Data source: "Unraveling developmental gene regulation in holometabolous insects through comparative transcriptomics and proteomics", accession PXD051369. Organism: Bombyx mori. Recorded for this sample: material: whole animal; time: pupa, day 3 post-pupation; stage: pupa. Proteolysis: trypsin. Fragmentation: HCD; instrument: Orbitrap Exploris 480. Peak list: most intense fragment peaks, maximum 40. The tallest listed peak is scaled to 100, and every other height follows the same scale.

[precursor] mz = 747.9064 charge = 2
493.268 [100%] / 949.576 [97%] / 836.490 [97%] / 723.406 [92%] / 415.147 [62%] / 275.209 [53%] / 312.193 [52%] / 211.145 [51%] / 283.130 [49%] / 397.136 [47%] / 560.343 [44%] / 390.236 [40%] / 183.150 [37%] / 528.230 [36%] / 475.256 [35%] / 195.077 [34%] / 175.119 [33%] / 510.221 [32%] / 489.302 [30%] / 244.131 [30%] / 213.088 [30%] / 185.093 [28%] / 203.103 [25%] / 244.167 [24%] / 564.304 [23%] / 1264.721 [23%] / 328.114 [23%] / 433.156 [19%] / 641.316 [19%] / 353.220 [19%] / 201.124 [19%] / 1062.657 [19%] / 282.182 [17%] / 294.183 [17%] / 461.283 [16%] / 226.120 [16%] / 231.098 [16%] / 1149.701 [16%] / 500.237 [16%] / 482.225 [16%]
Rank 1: ETDSLLIYAVDKK
Conf.: 99%
Lower-ranked matches: none found
Modifications: none
Precursor error: +0.3 ppm
Protein's organism: Bombyx mori
Precursor neutral mass: 1493.798 Da
Order not shown by the fragments: E1-T2
Peak labels:
ion	m/z
y8	949.576
y7	836.490
y6	723.406
b4-H2O	415.147
y2	275.209
y5	560.343
y3	390.236
b5-H2O	528.230
y4	489.302
int. DK	244.131
b2-H2O	213.088
a2	203.103
y11	1264.721
b3-H2O	328.114
b4	433.156
b6-H2O	641.316
int. SL	201.124
y9	1062.657
b2	231.098
y10	1149.701